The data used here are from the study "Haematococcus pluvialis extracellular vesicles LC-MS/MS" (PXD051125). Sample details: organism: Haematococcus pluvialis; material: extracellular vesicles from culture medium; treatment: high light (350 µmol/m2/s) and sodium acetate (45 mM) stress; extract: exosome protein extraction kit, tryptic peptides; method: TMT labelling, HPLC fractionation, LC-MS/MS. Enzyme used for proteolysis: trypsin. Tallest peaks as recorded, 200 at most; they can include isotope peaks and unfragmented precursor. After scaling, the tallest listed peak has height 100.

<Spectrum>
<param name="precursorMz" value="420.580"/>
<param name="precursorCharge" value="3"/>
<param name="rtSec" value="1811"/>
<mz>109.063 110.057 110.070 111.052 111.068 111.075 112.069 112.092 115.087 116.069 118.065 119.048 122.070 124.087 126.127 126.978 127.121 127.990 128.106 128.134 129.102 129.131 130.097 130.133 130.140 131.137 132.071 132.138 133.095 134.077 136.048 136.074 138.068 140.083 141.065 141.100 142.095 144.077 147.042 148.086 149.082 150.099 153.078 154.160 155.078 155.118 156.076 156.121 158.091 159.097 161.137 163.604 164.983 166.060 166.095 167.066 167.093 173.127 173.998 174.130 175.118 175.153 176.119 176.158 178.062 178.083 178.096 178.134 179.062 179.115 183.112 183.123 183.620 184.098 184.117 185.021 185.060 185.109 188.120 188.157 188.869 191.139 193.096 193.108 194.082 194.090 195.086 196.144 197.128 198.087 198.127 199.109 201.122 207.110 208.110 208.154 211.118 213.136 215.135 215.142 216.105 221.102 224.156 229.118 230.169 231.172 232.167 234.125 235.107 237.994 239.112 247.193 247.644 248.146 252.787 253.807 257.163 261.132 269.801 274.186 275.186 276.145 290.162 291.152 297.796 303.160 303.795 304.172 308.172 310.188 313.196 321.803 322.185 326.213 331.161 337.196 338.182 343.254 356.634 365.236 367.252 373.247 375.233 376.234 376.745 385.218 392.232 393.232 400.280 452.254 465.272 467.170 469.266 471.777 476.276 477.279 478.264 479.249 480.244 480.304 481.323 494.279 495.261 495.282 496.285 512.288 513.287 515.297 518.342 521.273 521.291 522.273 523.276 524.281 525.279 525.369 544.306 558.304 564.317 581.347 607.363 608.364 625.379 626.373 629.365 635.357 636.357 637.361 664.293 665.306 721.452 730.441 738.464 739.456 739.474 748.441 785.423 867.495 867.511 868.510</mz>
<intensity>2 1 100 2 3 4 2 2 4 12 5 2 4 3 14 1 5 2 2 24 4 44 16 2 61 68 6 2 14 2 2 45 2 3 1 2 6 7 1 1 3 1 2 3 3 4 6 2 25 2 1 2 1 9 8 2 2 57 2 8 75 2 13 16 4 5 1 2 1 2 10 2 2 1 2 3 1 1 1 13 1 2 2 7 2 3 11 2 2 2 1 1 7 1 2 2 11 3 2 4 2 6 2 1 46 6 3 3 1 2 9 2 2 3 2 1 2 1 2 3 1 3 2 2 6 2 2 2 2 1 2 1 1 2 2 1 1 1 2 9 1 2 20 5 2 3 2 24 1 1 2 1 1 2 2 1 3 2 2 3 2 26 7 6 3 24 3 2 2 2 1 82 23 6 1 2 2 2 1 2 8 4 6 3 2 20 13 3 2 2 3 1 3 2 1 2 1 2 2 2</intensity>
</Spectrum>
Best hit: (tmt)-YELLHTVR, probability 0.99
Share of listed intensity explained: 70%
Backbone bonds with an ion: 7 of 7
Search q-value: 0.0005
Protein match: 3-ketoacyl-CoA synthase (HaLaN_17796, A0A699ZDG6)
Neutral mass: 1258.718 Da
Order not shown by the fragments: none
Identified fragments: 110.070 is imm. H; 111.075 is imm. H M+1; 126.127 is reporter; 127.121 is reporter; 128.134 is reporter; 129.131 is reporter; 130.133 is reporter; 130.140 is reporter; 131.137 is reporter; 132.138 is reporter M+1; 136.074 is imm. Y; 158.091 is y1-NH3; 173.127 is int(TV-CO); 174.130 is int(TV-CO) M+1; 175.118 is y1; 176.119 is y1 M+1; 179.115 is y3-H2O²⁺; 183.112 is int(TV-H2O); 188.120 is y3²⁺; 201.122 is int(TV); 211.118 is int(HT-CO); 221.102 is int(HT-H2O); 230.169 is intact tag; 231.172 is intact tag M+1; 239.112 is int(HT); 247.644 is y4-H2O²⁺; 257.163 is y2-NH3; 274.186 is y2; 338.182 is int(HTV); 365.236 is a1; 375.233 is y3; 376.234 is y3 M+1; 393.232 is b1; 494.279 is a2; 495.261 is y4-NH3; 495.282 is a2 M+1; 496.285 is a2 M+2; 512.288 is y4; 513.287 is y4 M+1; 522.273 is b2; 523.276 is b2 M+1; 524.281 is b2 M+2; 607.363 is a3; 608.364 is a3 M+1; 625.379 is y5; 635.357 is b3; 636.357 is b3 M+1; 637.361 is b3 M+2; 738.464 is y6; 739.474 is y6 M+1; 748.441 is b4; 867.511 is y7; 868.510 is y7 M+1